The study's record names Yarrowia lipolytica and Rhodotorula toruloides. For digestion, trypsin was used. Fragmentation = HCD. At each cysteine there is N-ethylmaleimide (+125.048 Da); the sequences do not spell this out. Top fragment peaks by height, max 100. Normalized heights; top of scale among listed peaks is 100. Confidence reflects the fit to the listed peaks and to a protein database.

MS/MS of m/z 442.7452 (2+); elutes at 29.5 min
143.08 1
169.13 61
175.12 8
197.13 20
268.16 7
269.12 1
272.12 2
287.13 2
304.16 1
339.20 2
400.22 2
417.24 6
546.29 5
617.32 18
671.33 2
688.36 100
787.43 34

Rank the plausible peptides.
PVAAELER
Estimated confidence: 99%
Alternatives: none in contention

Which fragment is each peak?
143.08 (int(AA)); 169.13 (a2); 175.12 (y1); 197.13 (b2); 268.16 (b3); 272.12 (int(AAE)); 287.13 (y2-NH3); 304.16 (y2); 339.20 (b4); 400.22 (y3-NH3); 417.24 (y3); 546.29 (y4); 617.32 (y5); 671.33 (y6-NH3); 688.36 (y6); 787.43 (y7)

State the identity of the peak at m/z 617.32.
The peak at m/z 617.32 is y5: the last 5 residues (AELER), charge 1+.

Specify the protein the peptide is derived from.
Phosphoglycerate kinase (Rt10032_c02g0640, A0A511K8E3, Rhodotorula toruloides), residues 82 to 89; it is shared, with other genes numbering 1.